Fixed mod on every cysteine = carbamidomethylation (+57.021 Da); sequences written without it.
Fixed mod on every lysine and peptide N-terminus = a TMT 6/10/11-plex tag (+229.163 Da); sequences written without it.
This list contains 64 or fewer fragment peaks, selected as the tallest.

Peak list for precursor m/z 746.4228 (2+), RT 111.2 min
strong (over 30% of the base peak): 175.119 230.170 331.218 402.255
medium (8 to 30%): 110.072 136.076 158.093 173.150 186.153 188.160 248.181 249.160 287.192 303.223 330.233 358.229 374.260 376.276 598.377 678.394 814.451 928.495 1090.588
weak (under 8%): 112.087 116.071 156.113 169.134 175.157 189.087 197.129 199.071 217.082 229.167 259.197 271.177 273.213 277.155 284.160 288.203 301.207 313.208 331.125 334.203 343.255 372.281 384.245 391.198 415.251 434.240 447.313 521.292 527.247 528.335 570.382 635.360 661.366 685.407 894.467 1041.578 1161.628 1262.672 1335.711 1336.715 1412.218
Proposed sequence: TAPVSENLYLR, very strong
Molecular formula: C64[13C]4H111N16[15N]O20 | Precursor error: +1.0 ppm | Matched intensity: 66% | Cleavages seen: 9 of 10 | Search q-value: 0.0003 | Protein match: Large ribosomal subunit protein uL15/eL18 domain-containing protein (EMIHUDRAFT_433854, R1FIZ5) | Residues: 19-29 | Species: Emiliania huxleyi | Stretches of unproven order: P3-V4
Annotated peaks: 230.170 is cleaved tag; 331.218 is b1+; 402.255 is b2+; 175.119 is y1+; 303.223 is a1+; 598.377 is b4+; 136.076 is imm. Y; 374.260 is a2+; 928.495 is b7+; 1090.588 is y9+; 678.394 is y5+; 158.093 is y1-NH3+; 249.160 is LY-CO internal; 814.451 is b6+; 1161.628 is y10+; 169.134 is PV-CO internal; 384.245 is b2-H2O+; 331.125 is SEN internal; 685.407 is b5+; 894.467 is y7+; 217.082 is SE internal; 197.129 is PV internal; 271.177 is y2-NH3+; 570.382 is a4+; 199.071 is SE-H2O internal; 434.240 is y3-NH3+; 1041.578 is b8+; 527.247 is PVSEN internal; 391.198 is NLY internal; 277.155 is LY internal; 284.160 is PVS internal; 288.203 is y2+; 112.087 is imm. R-NH3; 661.366 is y5-NH3+; 189.087 is SE-CO internal

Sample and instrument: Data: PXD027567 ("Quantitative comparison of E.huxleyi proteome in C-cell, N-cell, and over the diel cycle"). The material is from Emiliania huxleyi. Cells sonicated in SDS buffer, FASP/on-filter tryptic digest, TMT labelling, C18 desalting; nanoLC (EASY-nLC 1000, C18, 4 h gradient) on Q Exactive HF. The proteins underwent trypsin digestion. Tandem mass spectra were obtained on Q Exactive HF by means of HCD fragmentation.